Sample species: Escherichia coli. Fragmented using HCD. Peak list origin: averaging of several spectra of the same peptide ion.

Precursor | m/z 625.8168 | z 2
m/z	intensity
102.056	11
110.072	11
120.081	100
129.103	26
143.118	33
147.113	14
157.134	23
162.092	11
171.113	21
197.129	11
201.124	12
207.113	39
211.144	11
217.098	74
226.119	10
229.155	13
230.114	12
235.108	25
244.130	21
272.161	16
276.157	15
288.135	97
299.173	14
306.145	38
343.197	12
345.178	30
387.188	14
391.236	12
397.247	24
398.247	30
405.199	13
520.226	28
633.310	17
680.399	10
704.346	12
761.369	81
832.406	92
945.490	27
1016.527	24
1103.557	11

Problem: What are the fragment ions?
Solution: 147.113 is y1+ +K, 276.157 is y2+ +E, 405.199 is y3+ +E, 520.226 is y4+ +D, 633.310 is y5+ +I, 704.346 is y6+ +A, 761.369 is y7+ +G, 832.406 is y8+ +A, 945.490 is y9+ +L, 1016.527 is y10+ +A, 1103.557 is y11+ +S, 235.108 is b2+ +FS, 306.145 is b3+ +A, 129.103 is y1-H2O+, 387.188 is y3-H2O+, 217.098 is b2-H2O+, 288.135 is b3-H2O+, 207.113 is a2+, 272.161 is SAL internal, 343.197 is SALA internal, 102.056 is Imm-E, 120.081 is Imm-F

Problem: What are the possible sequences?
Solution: FSALAGAIDEEK
Conf.: 99%

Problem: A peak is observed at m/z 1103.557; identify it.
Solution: m/z 1103.557, ion y11+, the last 11 residues (SALAGAIDEEK), charge 1+.

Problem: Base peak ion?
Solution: What appears at m/z 120.081 is Imm-F, namely the immonium ion of phenylalanine.

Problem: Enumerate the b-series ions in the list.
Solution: b2 and b3.

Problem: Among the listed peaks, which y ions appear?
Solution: y1, y2, y3, y4, y5, y6, y7, y8, y9, y10 and y11.